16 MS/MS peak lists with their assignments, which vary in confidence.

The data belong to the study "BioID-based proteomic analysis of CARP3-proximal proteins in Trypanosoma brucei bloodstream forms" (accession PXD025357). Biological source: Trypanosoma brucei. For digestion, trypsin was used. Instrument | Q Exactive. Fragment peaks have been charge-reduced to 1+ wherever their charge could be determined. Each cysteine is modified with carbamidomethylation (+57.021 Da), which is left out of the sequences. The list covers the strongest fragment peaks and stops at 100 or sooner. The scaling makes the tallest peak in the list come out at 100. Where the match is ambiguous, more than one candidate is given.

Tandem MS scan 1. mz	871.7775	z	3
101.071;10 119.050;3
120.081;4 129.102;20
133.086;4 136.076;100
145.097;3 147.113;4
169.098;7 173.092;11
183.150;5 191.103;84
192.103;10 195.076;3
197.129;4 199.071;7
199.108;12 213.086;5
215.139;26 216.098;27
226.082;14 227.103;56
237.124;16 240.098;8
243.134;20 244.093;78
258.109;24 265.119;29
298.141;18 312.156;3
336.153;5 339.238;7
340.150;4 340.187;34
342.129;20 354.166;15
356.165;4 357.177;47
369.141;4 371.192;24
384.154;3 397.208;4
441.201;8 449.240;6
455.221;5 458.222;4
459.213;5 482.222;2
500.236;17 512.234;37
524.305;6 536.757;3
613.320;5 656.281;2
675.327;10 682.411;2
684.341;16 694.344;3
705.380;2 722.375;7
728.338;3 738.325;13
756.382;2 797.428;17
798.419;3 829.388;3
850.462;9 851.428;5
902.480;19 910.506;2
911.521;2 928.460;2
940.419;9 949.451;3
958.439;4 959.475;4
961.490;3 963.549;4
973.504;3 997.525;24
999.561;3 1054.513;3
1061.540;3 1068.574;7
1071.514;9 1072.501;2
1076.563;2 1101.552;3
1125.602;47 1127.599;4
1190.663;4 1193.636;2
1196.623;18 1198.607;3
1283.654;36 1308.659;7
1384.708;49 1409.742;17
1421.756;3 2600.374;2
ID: IEQELDTEIKPIPAEVDPELYTA
Estimated probability: 99%
Also possible: none in contention
Calculated monoisotopic mass: 2612.3109 Da
Measured neutral mass: 2612.311 Da
Explained peaks:
immonium Q: 101.071
immonium Y: 136.076
y2-H2O: 173.092
y2: 191.103
a2: 215.139
b2: 243.134
internal PAE: 298.141
internal VDP: 312.156
y3-H2O: 336.153
internal IKP: 339.238
internal PEL: 340.187
internal DPE: 342.129
y3: 354.166
b3: 371.192
internal PAEV: 397.208
internal EVDP: 441.201
y4-H2O: 449.240
b4-H2O: 482.222
b4: 500.236
internal PAEVD: 512.234
b5: 613.320
y6-H2O: 675.327
b12++: 705.380
b6: 728.338
b7: 829.388
b8-H2O: 940.419
b8: 958.439
b9: 1071.514
b12: 1409.742

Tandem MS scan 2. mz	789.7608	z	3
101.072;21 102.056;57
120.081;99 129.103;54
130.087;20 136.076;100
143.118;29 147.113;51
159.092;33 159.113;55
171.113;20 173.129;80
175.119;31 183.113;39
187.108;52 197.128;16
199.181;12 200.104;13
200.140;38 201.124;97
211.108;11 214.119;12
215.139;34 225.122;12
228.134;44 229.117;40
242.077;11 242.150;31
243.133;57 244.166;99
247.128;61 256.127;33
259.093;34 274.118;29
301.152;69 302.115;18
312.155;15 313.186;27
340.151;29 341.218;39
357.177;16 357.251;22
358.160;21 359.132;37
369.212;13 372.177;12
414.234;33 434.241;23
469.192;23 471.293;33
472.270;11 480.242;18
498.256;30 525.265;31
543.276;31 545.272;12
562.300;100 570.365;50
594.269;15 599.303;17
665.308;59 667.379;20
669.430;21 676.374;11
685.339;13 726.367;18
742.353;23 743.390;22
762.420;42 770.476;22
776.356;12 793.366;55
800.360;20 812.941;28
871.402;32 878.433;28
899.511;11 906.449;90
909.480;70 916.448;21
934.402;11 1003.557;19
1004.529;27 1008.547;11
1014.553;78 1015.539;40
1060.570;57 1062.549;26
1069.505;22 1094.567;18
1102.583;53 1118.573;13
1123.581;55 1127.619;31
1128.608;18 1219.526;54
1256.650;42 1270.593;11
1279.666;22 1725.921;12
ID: SVNLEVTPGTIEIDETVVNLPK
Estimated probability: 99%
Also possible: none in contention
Calculated monoisotopic mass: 2366.2581 Da
Measured neutral mass: 2366.261 Da
Explained peaks:
immonium E: 102.056
y1-H2O: 129.103
y1-NH3: 130.087
y1: 147.113
a2: 159.113
b2: 187.108
y2: 244.166
internal TPG: 256.127
b3: 301.152
internal VVN: 313.186
internal EID-H2O: 340.151
internal NLE: 357.177
y3: 357.251
internal EID: 358.160
internal PGTI: 369.212
b4: 414.234
y4: 471.293
internal PGTIE: 498.256
b5-H2O: 525.265
b5: 543.276
y5: 570.365
y6: 669.430
y12-H2O++: 676.374
b7-NH3: 726.367
b7: 743.390
y7: 770.476
y15++: 812.941
y8: 899.511
y9: 1014.553
b11-NH3: 1094.567
y10: 1127.619
y11: 1256.650
y16: 1725.921

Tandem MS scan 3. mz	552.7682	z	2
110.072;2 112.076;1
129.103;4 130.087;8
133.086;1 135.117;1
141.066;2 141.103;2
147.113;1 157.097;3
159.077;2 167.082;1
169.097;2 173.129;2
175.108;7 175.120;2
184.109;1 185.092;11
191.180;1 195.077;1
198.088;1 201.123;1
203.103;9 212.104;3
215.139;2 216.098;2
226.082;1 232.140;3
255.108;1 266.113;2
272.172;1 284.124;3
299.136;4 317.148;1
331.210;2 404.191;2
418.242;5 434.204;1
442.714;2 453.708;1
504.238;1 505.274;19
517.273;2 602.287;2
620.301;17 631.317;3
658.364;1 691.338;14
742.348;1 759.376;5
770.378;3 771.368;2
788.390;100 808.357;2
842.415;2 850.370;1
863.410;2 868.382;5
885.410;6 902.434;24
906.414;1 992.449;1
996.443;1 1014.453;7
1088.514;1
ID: TTNPADSSVGR
Estimated probability: 99%
Also possible: none in contention
Calculated monoisotopic mass: 1103.5207 Da
Measured neutral mass: 1103.522 Da
Explained peaks:
internal VG-CO: 129.103
internal PA-CO: 141.103
internal VG: 157.097
internal PA: 169.097
a2: 175.108
y1: 175.120
internal NP-CO: 184.109
b2-H2O: 185.092
internal TN-H2O: 198.088
b2: 203.103
internal NP: 212.104
internal TN: 216.098
y2: 232.140
internal PAD: 284.124
b3-H2O: 299.136
b3: 317.148
y3: 331.210
y4: 418.242
y9-H2O++: 442.714
y5: 505.274
y6-H2O: 602.287
y6: 620.301
y7: 691.338
y8-H2O: 770.378
y8-NH3: 771.368
y8: 788.390
y9-NH3: 885.410
y9: 902.434

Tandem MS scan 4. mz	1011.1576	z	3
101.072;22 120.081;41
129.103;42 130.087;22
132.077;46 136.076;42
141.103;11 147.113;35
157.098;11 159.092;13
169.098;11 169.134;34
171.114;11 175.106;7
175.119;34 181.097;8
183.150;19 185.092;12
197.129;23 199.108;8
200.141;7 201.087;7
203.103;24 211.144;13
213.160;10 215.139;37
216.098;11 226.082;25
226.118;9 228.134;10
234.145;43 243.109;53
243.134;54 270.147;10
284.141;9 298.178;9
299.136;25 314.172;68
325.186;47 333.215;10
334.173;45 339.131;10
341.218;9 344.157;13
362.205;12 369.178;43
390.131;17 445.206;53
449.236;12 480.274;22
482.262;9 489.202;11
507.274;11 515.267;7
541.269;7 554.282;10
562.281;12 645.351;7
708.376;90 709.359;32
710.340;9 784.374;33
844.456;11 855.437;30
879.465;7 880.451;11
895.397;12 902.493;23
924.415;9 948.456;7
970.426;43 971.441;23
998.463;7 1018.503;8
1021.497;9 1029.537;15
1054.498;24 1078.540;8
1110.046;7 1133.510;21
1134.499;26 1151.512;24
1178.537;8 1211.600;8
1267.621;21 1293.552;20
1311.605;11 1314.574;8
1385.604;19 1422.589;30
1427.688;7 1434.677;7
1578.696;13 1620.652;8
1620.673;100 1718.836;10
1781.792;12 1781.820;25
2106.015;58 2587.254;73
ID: TTNQPVGDLPINPWLAYSAFHM(+15.99)NDVSK
Estimated probability: 99%
Also possible: none in contention
Calculated monoisotopic mass: 3030.4546 Da
Measured neutral mass: 3030.451 Da
Explained peaks:
immonium Q: 101.072
immonium F: 120.081
y1-H2O: 129.103
y1-NH3: 130.087
immonium Y: 136.076
y1: 147.113
immonium W: 159.092
a2: 175.106
b2-H2O: 185.092
b2: 203.103
y2: 234.145
b3-H2O: 299.136
internal QPV: 325.186
y3: 333.215
internal TNQ: 344.157
internal PVGD: 369.178
b4: 445.206
internal PVGDL: 482.262
y5: 562.281
y16++: 948.456
y19++: 1110.046
y10-H2O: 1133.510
y10-NH3: 1134.499
y10: 1151.512
y11: 1314.574
y12: 1385.604
b26-NH3++: 1434.677
y15: 1781.820
y18: 2106.015
y23: 2587.254

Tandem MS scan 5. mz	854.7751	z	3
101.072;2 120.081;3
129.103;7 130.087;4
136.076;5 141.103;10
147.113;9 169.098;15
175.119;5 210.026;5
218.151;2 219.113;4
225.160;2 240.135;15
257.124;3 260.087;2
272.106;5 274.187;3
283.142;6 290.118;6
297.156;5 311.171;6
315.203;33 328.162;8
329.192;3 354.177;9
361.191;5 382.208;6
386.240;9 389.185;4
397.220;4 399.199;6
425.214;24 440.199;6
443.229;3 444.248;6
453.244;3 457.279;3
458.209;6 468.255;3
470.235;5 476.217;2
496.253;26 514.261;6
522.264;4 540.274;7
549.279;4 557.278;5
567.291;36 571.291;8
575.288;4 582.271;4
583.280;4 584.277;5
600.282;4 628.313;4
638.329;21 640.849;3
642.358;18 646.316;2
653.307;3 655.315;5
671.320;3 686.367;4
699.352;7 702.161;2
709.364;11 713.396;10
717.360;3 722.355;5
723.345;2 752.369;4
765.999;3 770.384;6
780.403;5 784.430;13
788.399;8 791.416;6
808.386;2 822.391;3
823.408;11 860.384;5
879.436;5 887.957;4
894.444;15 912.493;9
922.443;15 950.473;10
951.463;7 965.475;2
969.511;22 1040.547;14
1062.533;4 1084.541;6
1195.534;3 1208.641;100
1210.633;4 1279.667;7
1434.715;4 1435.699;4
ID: MSAVSVAAAPAAGGAAAPAAGGAAAGGAAAPAK
Estimated probability: 99%
Also possible: none in contention
Calculated monoisotopic mass: 2561.3020 Da
Measured neutral mass: 2561.303 Da
Explained peaks:
y1-H2O: 129.103
y1-NH3: 130.087
internal AP-CO: 141.103
y1: 147.113
internal AP: 169.098
y2: 218.151
internal AAP: 240.135
internal AAGG: 257.124
b3-H2O: 272.106
b3: 290.118
internal PAAG: 297.156
internal AAAP: 311.171
y3: 315.203
internal PAAGG: 354.177
a4: 361.191
y4: 386.240
b4: 389.185
internal PAAGGA: 425.214
y5: 457.279
b5-H2O: 458.209
b5: 476.217
b6-H2O: 557.278
b6: 575.288
b7-H2O: 628.313
y8: 642.358
b7: 646.316
b8-H2O: 699.352
y9: 713.396
b8: 717.360
b9-H2O: 770.384
y10: 784.430
b9: 788.399
y24++: 887.957
y12: 912.493
y13: 969.511
y14: 1040.547
b13: 1084.541
y16: 1208.641
y17: 1279.667

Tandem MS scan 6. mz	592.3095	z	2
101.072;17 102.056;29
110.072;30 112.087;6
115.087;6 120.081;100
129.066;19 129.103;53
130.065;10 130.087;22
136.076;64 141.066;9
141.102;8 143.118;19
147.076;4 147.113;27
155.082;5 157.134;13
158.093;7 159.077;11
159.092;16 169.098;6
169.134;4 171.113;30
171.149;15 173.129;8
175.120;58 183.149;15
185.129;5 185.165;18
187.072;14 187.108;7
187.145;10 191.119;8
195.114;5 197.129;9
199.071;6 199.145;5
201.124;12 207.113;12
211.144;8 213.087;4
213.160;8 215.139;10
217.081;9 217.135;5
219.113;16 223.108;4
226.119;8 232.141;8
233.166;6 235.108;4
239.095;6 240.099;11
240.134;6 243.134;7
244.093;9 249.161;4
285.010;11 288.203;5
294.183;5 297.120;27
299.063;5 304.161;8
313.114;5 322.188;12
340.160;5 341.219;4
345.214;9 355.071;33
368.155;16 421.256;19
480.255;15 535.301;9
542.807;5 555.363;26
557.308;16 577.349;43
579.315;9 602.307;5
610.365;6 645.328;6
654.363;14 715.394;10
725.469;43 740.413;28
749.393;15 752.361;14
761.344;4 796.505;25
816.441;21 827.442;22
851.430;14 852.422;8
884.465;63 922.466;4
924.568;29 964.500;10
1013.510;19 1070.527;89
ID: IGEGSYGVVFR
Estimated probability: 99%
Also possible: none in contention
Calculated monoisotopic mass: 1182.6033 Da
Measured neutral mass: 1182.604 Da
Explained peaks:
immonium E: 102.056
immonium R-NH3: 112.087
immonium F: 120.081
immonium Y: 136.076
a2: 143.118
y1-NH3: 158.093
b2: 171.113
y1: 175.120
internal GEG: 244.093
y2: 322.188
y3: 421.256
y5: 577.349
y6: 740.413
y7: 827.442
y8: 884.465
y9: 1013.510
y10: 1070.527

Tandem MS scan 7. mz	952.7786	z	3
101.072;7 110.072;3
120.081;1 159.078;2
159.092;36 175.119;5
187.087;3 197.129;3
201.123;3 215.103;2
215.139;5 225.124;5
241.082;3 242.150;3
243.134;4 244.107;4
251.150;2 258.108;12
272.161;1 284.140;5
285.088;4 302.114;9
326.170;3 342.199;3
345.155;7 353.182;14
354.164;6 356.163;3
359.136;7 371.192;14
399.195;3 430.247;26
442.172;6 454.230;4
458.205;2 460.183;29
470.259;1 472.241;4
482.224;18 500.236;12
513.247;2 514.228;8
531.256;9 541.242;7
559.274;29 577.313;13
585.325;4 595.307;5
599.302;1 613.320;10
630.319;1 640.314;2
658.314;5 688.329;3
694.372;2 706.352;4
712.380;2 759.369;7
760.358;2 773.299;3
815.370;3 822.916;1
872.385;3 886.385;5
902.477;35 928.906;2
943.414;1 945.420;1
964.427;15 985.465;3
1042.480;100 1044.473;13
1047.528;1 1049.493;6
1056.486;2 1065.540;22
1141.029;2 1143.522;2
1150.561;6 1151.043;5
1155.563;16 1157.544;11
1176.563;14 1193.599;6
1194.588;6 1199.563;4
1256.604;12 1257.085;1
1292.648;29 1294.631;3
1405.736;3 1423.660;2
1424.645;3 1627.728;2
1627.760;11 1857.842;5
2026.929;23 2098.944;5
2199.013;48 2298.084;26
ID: TGWDVVTAVANDGFMHLPGEAEPSAER
Estimated probability: 99%
Also possible: none in contention
Calculated monoisotopic mass: 2855.3185 Da
Measured neutral mass: 2855.314 Da
Explained peaks:
immonium H: 110.072
immonium F: 120.081
b2: 159.078
immonium W: 159.092
y1: 175.119
internal VT: 201.123
internal DV: 215.103
internal AVA: 242.150
internal GW: 244.107
internal HL: 251.150
internal GEA: 258.108
internal VTA: 272.161
internal WD: 302.114
b3: 345.155
internal GWD: 359.136
b4-H2O: 442.172
internal GWDV: 458.205
b4: 460.183
b5-H2O: 541.242
y5: 559.274
b6-H2O: 640.314
b6: 658.314
y6: 688.329
b7: 759.369
y17++: 928.906
y9: 945.420
y18++: 964.427
y10: 1042.480
b20++: 1049.493
b22-NH3++: 1141.029
y11: 1155.563
y24++: 1256.604
y12: 1292.648
y13: 1423.660
y15: 1627.760
y19: 2026.929
y21: 2199.013
b22: 2298.084

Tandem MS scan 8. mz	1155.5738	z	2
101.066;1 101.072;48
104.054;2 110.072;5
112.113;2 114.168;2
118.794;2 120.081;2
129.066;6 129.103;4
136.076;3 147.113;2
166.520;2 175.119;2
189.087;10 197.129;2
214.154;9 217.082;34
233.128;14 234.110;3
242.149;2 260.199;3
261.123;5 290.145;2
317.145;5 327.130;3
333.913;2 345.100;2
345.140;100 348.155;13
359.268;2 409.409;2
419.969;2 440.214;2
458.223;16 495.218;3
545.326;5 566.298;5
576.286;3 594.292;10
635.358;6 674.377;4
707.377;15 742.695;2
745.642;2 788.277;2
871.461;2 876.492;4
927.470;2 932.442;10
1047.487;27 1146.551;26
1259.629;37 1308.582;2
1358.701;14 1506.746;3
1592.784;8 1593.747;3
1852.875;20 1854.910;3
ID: SEQLPYSFVLVDEEEGEVLK
Estimated probability: 99%
Also possible: none in contention
Calculated monoisotopic mass: 2309.1315 Da
Measured neutral mass: 2309.133 Da
Explained peaks:
immonium Q: 101.072
immonium F: 120.081
y1-H2O: 129.103
immonium Y: 136.076
y1: 147.113
a2: 189.087
internal QL-CO: 214.154
b2: 217.082
internal PY-CO: 233.128
internal QL: 242.149
y2: 260.199
internal PY: 261.123
a3: 317.145
b3-H2O: 327.130
b3: 345.140
internal PYS: 348.155
y3: 359.268
b4-H2O: 440.214
b4: 458.223
y5: 545.326
internal PYSFV: 594.292
y6: 674.377
internal PYSFVL: 707.377
y8: 932.442
y9: 1047.487
y10: 1146.551
y11: 1259.629
y12: 1358.701
y14: 1592.784

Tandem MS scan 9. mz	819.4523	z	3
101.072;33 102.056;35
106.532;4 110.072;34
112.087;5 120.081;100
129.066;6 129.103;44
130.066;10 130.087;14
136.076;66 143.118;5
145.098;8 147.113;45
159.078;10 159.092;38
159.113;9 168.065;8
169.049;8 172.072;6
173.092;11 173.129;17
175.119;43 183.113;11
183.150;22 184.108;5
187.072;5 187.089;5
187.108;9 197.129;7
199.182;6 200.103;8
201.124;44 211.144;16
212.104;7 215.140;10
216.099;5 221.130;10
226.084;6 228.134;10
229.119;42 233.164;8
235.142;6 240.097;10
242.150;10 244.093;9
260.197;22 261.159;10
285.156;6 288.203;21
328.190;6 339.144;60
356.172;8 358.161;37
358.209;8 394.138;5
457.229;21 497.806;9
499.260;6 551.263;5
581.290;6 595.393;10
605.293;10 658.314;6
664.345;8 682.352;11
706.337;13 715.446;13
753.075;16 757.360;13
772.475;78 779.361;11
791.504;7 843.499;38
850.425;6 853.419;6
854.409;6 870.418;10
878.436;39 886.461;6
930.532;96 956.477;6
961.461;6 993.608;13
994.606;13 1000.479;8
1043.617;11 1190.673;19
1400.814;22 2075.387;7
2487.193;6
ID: VEEVVEGNVTPIFLSAGQSLVLR
Estimated probability: 99%
Also possible: none in contention
Calculated monoisotopic mass: 2455.3322 Da
Measured neutral mass: 2455.335 Da
Explained peaks:
immonium Q: 101.072
immonium E: 102.056
immonium R-NH3: 112.087
immonium F: 120.081
y1: 175.119
a2: 201.124
internal SAG: 216.099
b2: 229.119
y2: 288.203
b3: 358.161
b4: 457.229
y6: 715.446
y7: 772.475
y8: 843.499
y9: 930.532
y10: 1043.617
y11: 1190.673
y13: 1400.814

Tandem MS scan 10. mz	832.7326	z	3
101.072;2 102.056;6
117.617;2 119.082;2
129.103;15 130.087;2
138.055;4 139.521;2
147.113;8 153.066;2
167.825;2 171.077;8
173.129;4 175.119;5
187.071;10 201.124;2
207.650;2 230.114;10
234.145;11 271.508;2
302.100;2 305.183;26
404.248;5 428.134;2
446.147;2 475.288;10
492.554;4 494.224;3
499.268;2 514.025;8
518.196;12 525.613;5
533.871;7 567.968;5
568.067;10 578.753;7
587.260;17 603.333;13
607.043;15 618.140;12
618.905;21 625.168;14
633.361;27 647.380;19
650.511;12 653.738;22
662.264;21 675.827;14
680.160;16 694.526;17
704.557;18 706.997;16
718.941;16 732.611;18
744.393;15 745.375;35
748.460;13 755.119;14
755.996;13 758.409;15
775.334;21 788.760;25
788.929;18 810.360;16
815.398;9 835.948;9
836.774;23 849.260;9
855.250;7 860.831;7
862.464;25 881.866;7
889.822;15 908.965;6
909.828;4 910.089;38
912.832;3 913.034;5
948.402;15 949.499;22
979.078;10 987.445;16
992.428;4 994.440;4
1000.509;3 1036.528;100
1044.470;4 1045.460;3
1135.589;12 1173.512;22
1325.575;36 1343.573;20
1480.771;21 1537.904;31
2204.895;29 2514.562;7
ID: KGANQQTSGDGESTVSSTQGTAVASK
Estimated probability: 99%
Also possible: none in contention
Calculated monoisotopic mass: 2495.1736 Da
Measured neutral mass: 2495.176 Da
Explained peaks:
immonium Q: 101.072
immonium E: 102.056
y1-H2O: 129.103
y1-NH3: 130.087
y1: 147.113
internal GTA: 230.114
y2: 234.145
internal DGE: 302.100
y3: 305.183
y4: 404.248
y5: 475.288
b10++: 494.224
b5: 499.268
b12-NH3++: 578.753
b12++: 587.260
y7: 633.361
y8-NH3: 744.393
b8: 815.398
y9: 862.464
y10: 949.499
b10: 987.445
y11: 1036.528
b11: 1044.470
y12: 1135.589
b12: 1173.512
b14-H2O: 1343.573

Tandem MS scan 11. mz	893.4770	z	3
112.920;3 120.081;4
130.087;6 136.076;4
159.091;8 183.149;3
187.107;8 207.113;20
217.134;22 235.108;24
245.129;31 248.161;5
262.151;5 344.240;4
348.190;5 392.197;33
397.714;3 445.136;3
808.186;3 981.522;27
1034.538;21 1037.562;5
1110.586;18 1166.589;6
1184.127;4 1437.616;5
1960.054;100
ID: DVPFFLPTTQELRPTFLVAASNSK
Estimated probability: 60%
Also possible: none in contention
Measured neutral mass: 2677.409 Da
Explained peaks:
immonium F: 120.081
y1-NH3: 130.087
a2: 187.107
y3: 348.190
internal PFF: 392.197
y10: 1037.562
y20++: 1110.586
y21++: 1184.127
y18: 1960.054

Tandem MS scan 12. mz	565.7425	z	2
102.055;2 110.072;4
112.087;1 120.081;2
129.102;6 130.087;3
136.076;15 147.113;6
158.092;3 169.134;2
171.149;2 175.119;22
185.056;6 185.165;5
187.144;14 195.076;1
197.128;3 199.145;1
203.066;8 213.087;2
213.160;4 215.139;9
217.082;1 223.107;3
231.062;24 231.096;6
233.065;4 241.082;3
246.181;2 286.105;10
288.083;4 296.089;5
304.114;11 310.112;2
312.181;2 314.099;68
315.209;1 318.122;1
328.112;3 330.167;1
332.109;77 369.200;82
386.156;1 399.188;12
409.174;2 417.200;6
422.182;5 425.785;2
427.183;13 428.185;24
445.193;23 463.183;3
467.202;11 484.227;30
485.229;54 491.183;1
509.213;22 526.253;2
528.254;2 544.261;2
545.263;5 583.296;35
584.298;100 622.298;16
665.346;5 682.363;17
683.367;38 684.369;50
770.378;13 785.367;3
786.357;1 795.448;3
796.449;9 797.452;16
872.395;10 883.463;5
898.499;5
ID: EESYLSSCR
Estimated probability: 90%
Also possible: none in contention
Calculated monoisotopic mass: 1129.4710 Da
Measured neutral mass: 1129.470 Da
Explained peaks:
a1: 102.055
immonium R-NH3: 112.087
immonium Y: 136.076
y1-NH3: 158.092
y1: 175.119
a2: 231.096
b2-H2O: 241.082
y2-NH3: 318.122
b3-H2O: 328.112
y3: 422.182
y7-NH3++: 428.185
b4-H2O: 491.183
y4: 509.213
y5: 622.298
y6: 785.367
y7: 872.395

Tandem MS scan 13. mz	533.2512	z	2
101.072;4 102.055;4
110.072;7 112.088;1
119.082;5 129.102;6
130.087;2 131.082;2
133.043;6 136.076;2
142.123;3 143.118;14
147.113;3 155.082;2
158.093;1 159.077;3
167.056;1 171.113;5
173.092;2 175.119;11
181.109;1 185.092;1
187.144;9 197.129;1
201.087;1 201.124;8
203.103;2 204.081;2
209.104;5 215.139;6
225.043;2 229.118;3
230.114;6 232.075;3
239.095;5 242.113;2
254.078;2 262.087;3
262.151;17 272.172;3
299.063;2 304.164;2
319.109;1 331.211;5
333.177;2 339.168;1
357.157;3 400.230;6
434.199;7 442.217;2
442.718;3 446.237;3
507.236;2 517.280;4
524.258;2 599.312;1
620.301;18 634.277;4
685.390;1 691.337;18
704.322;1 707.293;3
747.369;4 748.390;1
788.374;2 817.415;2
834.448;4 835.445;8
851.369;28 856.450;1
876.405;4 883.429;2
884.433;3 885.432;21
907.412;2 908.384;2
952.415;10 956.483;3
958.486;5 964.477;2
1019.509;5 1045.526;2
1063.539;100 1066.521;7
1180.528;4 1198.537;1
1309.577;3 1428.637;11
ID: ITCASVGDSR
Estimated probability: 99%
Also possible: none in contention
Calculated monoisotopic mass: 1064.4921 Da
Measured neutral mass: 1064.488 Da
Explained peaks:
immonium R-NH3: 112.088
immonium C(cam): 133.043
y1-NH3: 158.093
y1: 175.119
a2: 187.144
b2-H2O: 197.129
b2: 215.139
y2: 262.151
internal CAS: 319.109
b3-H2O: 357.157
y4: 434.199
y6: 620.301
y7: 691.337
y8: 851.369
y9: 952.415

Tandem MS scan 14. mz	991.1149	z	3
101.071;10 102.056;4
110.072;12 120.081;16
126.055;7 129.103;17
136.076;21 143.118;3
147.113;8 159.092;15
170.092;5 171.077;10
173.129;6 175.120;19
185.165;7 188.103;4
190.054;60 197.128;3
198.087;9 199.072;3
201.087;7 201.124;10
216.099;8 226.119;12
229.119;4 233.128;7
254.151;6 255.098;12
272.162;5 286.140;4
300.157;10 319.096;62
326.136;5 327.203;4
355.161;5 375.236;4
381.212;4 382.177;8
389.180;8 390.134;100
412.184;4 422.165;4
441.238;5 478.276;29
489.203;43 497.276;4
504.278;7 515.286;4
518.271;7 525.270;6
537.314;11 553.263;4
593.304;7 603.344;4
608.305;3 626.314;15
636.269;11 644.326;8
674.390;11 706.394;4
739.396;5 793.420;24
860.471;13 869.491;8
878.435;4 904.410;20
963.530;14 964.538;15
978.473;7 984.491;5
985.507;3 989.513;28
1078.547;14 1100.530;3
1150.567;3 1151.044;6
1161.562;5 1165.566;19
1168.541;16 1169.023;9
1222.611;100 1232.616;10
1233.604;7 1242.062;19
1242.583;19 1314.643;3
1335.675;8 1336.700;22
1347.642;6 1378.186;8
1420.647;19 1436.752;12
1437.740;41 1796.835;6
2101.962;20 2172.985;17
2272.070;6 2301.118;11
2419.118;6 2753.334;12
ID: (+42.01)-M(+15.99)EAVFYAFASFGTAPTKEM(+15.99)DNAHFSK
Estimated probability: 90%
Also possible: none in contention
Calculated monoisotopic mass: 2970.3204 Da
Measured neutral mass: 2970.323 Da
Explained peaks:
immonium E: 102.056
immonium H: 110.072
immonium F: 120.081
y1-H2O: 129.103
immonium Y: 136.076
y1: 147.113
b1: 190.054
b2-CH4SO: 255.098
internal EAV: 300.157
b2: 319.096
b3-CH4SO: 326.136
internal PTK: 327.203
y3: 381.212
internal FYA: 382.177
b3: 390.134
b4: 489.203
y4: 518.271
b5: 636.269
y21++: 1168.541
y22++: 1242.062
y12: 1420.647
y16: 1796.835
y19: 2101.962
y20: 2172.985
y21-CH4SO: 2272.070

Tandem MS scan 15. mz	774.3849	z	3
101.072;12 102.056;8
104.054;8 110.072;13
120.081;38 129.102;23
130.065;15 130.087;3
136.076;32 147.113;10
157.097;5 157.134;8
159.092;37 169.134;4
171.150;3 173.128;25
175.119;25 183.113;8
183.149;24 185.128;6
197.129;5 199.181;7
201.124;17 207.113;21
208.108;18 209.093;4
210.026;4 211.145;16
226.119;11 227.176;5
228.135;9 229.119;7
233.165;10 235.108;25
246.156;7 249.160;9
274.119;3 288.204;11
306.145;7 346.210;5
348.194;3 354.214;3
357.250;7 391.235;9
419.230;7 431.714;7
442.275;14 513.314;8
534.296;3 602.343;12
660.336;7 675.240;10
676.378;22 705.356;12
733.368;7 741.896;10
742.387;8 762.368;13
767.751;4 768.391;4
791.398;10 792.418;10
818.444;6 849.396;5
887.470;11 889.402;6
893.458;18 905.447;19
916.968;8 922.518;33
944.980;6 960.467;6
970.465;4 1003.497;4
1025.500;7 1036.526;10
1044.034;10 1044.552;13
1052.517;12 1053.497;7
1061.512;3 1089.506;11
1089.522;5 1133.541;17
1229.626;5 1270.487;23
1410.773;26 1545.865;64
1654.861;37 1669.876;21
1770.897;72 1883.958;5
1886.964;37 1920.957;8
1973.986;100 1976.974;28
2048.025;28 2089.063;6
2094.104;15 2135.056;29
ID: WSAGSYCVPLVVDERGEIQR
Estimated probability: 90%
Also possible: none in contention
Calculated monoisotopic mass: 2320.1270 Da
Measured neutral mass: 2320.133 Da
Explained peaks:
immonium Q: 101.072
immonium E: 102.056
immonium Y: 136.076
immonium W: 159.092
y1: 175.119
b2: 274.119
y7: 887.470
y15++: 916.968
y12: 1410.773
y14: 1669.876
y17: 1976.974
y18: 2048.025
y19: 2135.056

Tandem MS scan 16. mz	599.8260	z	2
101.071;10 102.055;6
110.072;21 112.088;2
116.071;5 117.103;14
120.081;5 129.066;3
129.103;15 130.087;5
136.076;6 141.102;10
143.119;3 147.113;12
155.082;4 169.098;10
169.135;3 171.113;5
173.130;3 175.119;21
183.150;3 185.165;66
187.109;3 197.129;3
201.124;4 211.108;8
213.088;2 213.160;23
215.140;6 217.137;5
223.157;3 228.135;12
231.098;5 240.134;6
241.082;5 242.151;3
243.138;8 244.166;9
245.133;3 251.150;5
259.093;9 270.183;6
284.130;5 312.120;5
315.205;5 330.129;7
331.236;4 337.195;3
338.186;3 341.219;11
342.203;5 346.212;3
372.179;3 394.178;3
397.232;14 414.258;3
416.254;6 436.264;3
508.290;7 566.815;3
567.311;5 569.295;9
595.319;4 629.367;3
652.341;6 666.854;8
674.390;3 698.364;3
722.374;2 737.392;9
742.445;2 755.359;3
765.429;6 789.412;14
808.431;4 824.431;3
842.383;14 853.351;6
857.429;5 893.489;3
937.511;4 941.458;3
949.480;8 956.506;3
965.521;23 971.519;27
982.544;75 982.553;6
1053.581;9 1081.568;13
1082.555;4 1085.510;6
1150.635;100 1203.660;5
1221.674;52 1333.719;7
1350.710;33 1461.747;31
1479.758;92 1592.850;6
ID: VQGGDLNVTAPK
Estimated probability: 90%
Also possible: none in contention
Calculated monoisotopic mass: 1197.6354 Da
Measured neutral mass: 1197.637 Da
Explained peaks:
immonium Q: 101.071
y1-H2O: 129.103
y1-NH3: 130.087
y1: 147.113
b2-NH3: 211.108
b2: 228.135
y2: 244.166
y3: 315.205
y4: 416.254
y6: 629.367
y7: 742.445
y10: 971.519
y11-H2O: 1081.568
y11-NH3: 1082.555